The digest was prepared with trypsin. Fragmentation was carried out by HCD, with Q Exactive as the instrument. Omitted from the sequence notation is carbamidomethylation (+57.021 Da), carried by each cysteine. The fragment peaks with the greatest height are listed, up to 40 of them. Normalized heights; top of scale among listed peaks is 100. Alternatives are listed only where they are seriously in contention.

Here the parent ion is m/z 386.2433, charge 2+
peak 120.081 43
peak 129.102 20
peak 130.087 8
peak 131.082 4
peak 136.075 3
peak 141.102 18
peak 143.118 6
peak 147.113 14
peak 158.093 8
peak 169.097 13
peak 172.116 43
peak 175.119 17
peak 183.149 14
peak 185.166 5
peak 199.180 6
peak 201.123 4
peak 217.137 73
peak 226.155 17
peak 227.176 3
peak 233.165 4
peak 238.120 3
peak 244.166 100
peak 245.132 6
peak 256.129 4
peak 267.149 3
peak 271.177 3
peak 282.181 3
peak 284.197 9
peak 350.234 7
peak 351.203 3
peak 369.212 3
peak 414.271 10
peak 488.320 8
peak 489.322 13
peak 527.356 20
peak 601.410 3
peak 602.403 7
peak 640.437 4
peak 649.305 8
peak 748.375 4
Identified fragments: 244.17 y2, 217.14 a2, 527.36 y5, 129.10 y1-H2O, 226.16 y2-H2O, 147.11 y1, 414.27 y4, 284.20 int(IIG), 130.09 y1-NH3, 245.13 b2, 199.18 int(II-CO), 640.44 y6, 227.18 int(II)
Putative peptide: MIIGIPK [almost certain, 98%]
Modified residues: none | Molecular formula: C36H66N8O8S | Theoretical neutral mass: 770.4724 Da | Backbone bonds with an ion: 5 of 6 | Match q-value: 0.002 | Precursor neutral mass: 770.472 Da | Order not shown by the fragments: G4-I5